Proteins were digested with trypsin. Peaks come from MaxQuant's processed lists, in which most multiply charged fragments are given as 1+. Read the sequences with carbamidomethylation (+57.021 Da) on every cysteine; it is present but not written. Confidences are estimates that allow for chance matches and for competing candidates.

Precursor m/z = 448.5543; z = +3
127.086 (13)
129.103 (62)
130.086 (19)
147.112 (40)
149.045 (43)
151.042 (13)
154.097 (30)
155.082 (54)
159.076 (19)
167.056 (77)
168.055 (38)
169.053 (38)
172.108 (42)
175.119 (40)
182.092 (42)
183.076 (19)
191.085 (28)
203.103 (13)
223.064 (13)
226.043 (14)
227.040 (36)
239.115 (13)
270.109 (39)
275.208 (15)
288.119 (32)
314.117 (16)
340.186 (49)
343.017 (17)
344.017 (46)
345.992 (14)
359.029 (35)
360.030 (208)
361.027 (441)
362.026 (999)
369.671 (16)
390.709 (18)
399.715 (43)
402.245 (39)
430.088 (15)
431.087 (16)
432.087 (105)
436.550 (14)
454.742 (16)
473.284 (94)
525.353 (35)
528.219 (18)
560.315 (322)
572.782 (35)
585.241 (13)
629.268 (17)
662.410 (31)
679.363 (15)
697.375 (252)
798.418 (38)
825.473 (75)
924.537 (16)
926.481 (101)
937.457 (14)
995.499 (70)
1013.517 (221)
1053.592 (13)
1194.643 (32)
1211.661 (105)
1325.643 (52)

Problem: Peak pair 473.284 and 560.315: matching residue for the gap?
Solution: The gap comes to 87.031. The residue that fits is serine (S), residue mass 87.032.

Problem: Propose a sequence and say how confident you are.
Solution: QAMSGATHSAGGLR
Conf.: confident

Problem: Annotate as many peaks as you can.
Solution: 560.315 y6, 697.375 y7, 1013.517 y11, 926.481 y10, 473.284 y5, 995.499 y11-H2O, 340.186 y7-H2O^2+, 399.715 y8^2+, 172.108 a2, 182.092 b2-H2O, 175.119 y1, 402.245 y4, 798.418 y8, 572.782 y12^2+, 183.076 b2-NH3, 528.219 b6-H2O, 390.709 y8-H2O^2+, 629.268 b7-H2O, 314.117 b3-NH3, 454.742 y10-H2O^2+, 679.363 y7-H2O

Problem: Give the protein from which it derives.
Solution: DNA (cytosine-5)-methyltransferase (LOC113507949, A0A7E5X2L6, Trichoplusia ni), residues 1036 to 1049; the same sequence is also encoded elsewhere (other genes: 1).